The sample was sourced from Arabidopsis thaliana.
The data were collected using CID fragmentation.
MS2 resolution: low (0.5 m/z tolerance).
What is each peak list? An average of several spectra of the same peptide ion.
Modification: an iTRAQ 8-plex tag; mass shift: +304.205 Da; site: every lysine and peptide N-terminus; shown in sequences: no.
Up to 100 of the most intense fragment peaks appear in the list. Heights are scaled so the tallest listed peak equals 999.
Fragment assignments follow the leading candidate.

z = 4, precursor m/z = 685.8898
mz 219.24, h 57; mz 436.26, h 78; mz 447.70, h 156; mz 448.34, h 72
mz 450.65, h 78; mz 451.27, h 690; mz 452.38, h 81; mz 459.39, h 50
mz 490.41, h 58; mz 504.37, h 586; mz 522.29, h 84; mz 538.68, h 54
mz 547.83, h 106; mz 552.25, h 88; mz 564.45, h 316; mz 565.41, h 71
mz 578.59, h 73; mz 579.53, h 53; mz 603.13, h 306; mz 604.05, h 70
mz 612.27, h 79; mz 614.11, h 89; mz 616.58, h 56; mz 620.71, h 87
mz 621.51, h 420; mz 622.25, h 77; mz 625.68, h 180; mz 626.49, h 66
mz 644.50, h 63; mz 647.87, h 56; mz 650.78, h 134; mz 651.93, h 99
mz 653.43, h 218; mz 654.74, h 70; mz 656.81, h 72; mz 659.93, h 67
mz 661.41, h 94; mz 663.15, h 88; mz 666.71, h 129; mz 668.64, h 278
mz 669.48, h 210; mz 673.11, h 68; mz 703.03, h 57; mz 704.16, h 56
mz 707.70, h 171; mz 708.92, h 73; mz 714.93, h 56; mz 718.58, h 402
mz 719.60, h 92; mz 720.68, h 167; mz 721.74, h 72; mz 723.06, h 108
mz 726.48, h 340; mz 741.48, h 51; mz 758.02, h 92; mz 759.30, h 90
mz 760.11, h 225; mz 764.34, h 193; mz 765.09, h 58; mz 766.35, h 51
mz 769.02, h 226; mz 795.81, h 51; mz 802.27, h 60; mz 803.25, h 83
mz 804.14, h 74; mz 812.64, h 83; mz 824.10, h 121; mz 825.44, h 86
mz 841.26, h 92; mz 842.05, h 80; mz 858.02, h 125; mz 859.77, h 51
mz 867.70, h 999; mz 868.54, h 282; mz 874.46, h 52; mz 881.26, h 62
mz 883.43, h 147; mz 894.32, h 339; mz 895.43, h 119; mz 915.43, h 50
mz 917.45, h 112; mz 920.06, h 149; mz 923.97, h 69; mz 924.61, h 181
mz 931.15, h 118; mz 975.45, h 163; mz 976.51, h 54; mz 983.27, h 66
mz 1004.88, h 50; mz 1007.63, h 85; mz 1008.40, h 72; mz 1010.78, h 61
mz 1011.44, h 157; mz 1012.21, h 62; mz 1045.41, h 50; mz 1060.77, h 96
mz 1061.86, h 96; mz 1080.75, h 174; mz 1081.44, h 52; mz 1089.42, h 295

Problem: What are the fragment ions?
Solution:
m/z 451.27: y1
m/z 564.45: y2
m/z 621.51: y3
m/z 720.68: y4
m/z 603.13: y9^2
m/z 653.43: y10^2
m/z 703.03: y11^2
m/z 867.70: y14^2
m/z 436.26: b1
m/z 766.35: b4
m/z 894.32: b5
m/z 1007.63: b6
m/z 504.37: b6^2
m/z 718.58: b10^2
m/z 769.02: b11^2
m/z 883.43: b13^2
m/z 1060.77: b17^2
m/z 1089.42: b18^2
m/z 931.15: b14-18^2
m/z 824.10: y13^2 or b12-18^2
m/z 975.45: y7 or b15^2
m/z 452.38: y1+i
m/z 565.41: y2+i
m/z 721.74: y4+i
m/z 895.43: b5+i

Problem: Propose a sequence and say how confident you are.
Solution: MSENQISELVTQTLAAVGLK 99%

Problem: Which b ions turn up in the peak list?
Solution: b1, b4, b5, b6, b10, b11, b13, b17 and b18.

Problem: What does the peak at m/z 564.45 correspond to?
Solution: Peak m/z 564.45 -> y2: the last 2 residues (LK), charge 1+.

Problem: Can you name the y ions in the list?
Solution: y1, y2, y3, y4, y9, y10, y11 and y14.

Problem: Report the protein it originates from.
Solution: Protein TRIGALACTOSYLDIACYLGLYCEROL 3, chloroplastic (TGD3, Q9AT00), residues 191 to 210.